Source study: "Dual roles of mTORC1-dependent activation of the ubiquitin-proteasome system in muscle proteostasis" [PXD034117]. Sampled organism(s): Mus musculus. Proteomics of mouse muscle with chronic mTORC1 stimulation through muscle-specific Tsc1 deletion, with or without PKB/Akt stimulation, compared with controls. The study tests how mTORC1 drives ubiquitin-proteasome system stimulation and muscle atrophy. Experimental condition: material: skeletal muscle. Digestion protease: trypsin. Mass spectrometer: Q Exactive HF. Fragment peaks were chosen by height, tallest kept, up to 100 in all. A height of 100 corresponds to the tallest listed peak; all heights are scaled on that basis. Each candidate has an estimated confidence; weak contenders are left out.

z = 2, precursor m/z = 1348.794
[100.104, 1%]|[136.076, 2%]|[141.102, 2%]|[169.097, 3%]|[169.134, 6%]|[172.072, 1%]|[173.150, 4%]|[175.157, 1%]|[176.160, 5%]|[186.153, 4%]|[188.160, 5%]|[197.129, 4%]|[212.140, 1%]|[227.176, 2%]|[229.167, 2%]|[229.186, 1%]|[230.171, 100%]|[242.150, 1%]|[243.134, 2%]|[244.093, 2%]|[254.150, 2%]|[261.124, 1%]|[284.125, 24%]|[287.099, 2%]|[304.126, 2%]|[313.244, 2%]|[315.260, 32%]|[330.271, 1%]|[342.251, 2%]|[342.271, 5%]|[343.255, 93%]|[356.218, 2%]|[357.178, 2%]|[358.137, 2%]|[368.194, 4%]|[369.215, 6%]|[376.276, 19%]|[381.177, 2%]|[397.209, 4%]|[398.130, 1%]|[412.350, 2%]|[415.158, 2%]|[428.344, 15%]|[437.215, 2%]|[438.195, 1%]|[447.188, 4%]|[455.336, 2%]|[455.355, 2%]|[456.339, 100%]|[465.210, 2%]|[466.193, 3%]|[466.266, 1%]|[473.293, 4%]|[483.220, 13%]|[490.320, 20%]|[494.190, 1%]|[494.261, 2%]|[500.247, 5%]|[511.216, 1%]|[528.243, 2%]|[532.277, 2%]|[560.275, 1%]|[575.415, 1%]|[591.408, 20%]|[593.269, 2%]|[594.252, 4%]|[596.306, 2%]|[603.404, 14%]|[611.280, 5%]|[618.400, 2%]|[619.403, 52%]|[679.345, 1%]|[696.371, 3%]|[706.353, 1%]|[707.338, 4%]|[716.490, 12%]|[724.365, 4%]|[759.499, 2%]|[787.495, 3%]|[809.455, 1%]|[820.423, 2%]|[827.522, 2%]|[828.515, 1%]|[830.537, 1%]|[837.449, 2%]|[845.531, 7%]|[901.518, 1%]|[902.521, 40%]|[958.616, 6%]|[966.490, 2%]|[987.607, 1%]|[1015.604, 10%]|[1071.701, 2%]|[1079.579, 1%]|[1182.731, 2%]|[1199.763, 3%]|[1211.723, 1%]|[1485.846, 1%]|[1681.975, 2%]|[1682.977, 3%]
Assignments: 136.076 immonium Y | 141.102 internal PA-CO | 169.097 internal PA | 169.134 internal PV-CO | 172.072 internal GN | 197.129 internal PV | 227.176 internal LL | 230.171 whole tag | 242.150 internal QL | 243.134 internal LE | 244.093 internal DQ | 254.150 internal PVG | 261.124 internal YP | 284.125 internal PAD | 287.099 internal GND | 315.260 a1 | 343.255 b1 | 356.218 internal LLE | 357.178 internal DQL | 358.137 internal NDQ | 368.194 internal PVGN | 376.276 y1 | 397.209 internal PADI | 415.158 internal GNDQ | 428.344 a2 | 447.188 internal YPAD | 456.339 b2 | 473.293 y2-NH3 | 483.220 internal PVGND | 490.320 y2 | 494.261 internal PADIP | 591.408 a3 | 603.404 y3 | 611.280 internal PVGNDQ | 619.403 b3 | 716.490 y4 | 759.499 a5 | 787.495 b5 | 827.522 y5-H2O | 845.531 y5 | 902.521 b6 | 958.616 y6 | 987.607 a7 | 1015.604 b7 | 1071.701 y7 | 1182.731 y8-NH3 | 1199.763 y8 | 1211.723 b9 | 1485.846 y11 | 1681.975 y13 | 1682.977 y13 M+1
Best hit: (+229.16)-LLYPADIPVGNDQLLELLNK(+229.16) [99%]
PTMs: a TMT 6/10/11-plex tag on the N-terminus and a TMT 6/10/11-plex tag on K20
Molecular formula: C119[13C]8H208N26[15N]2O35
Calculated mass: 2695.5566 Da
Matched intensity: 86%
Protein: Periostin (Postn, Q62009)
Protein positions: 629-648
Taxon: Mus musculus
Neutral mass: 2695.573 Da
Stretches of unproven order: P4-A5, P8-V9, G10-D12